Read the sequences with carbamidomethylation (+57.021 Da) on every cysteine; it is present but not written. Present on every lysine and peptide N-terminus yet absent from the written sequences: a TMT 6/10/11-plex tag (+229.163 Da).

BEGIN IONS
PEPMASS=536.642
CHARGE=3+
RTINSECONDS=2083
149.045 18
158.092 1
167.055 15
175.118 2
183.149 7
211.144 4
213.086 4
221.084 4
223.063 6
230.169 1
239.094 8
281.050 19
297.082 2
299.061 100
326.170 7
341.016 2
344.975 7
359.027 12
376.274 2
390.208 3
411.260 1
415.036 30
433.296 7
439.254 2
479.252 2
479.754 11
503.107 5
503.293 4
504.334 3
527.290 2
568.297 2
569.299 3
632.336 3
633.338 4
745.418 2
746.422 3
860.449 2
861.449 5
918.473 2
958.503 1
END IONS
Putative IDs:
* GM(ox)VLTEDLAGK 90%
PTMs: oxidation on M2
Calculated monoisotopic mass: 1606.9006 Da
Share of listed intensity explained: 4%
Backbone bonds with an ion: 3 of 10
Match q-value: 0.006
Precursor neutral mass: 1606.904 Da
Ions assigned: 376.274 (y1); 433.296 (y2); 504.334 (y3); 230.169 (tag ion)

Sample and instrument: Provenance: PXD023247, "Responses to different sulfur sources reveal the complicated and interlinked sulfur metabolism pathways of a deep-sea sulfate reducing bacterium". The sample analysed here came from Oceanidesulfovibrio marinus. The sample: run type: fraction series; strain: CS1; material: cells. Digestion of the proteins employed trypsin. MS instrument: Q Exactive Plus | fragmentation: HCD.